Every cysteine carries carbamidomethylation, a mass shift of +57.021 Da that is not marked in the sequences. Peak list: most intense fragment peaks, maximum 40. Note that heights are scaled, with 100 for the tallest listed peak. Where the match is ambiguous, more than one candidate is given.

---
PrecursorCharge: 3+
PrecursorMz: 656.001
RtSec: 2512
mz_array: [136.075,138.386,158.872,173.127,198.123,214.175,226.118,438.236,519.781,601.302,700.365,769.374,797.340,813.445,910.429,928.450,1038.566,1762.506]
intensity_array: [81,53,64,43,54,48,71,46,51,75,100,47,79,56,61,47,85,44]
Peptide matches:
* ENGQEKEIPQIVYYQK [good]
Mods: none
Elemental formula: C88H136N22O29
Share of listed intensity explained: 73%
Cleavages seen: 6 of 15
Organism: Aspergillus brasiliensis
Peak labels: 438.236 y3; 601.302 y4; 700.365 y5; 813.445 y6; 1038.566 y8; 519.781 y8++; 928.450 b8; 910.429 b15++; 797.340 b7-H2O; 198.123 PQ-CO internal; 226.118 PQ internal; 136.075 Y immonium

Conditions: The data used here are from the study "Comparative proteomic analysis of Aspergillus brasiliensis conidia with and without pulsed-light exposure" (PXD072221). Species sampled: Aspergillus brasiliensis CBS 101740. Experimental condition: strain: CBS 101740; material: conidia; treatment: pulsed light; dose: 1.24 J/cm2. Proteins were digested with trypsin. Instrument used: Q Exactive HF.